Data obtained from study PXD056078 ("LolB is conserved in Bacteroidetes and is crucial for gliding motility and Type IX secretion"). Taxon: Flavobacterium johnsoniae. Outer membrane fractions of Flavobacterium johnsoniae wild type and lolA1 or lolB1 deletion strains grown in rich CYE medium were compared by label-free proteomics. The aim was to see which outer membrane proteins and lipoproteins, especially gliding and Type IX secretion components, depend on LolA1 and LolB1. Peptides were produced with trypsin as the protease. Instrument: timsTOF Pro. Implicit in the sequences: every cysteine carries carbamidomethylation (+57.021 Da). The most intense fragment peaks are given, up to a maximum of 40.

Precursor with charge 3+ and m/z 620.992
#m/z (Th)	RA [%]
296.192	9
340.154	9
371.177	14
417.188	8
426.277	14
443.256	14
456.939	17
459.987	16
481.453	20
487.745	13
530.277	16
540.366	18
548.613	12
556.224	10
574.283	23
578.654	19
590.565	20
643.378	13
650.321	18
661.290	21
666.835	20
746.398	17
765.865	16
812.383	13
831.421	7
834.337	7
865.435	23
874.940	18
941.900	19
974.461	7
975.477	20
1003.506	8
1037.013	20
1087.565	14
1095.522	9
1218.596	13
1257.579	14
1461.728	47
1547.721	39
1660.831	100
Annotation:
974.461  y9
487.745  y9++
1087.565  y10
1218.596  y11
1660.831  y15
530.277  b5
643.378  b6
765.865  y14-NH3++
865.435  y16-H2O++
296.192  b3-H2O
Assignment: ISISELMLPSHTNFSGK [90%]
Modified residues: none; Formula: C82H133N21O26S; Calculated monoisotopic mass: 1859.9451 Da; Share of listed intensity explained: 30%; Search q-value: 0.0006; Order taken from the database: I1-S2, I3-E5, P9-K17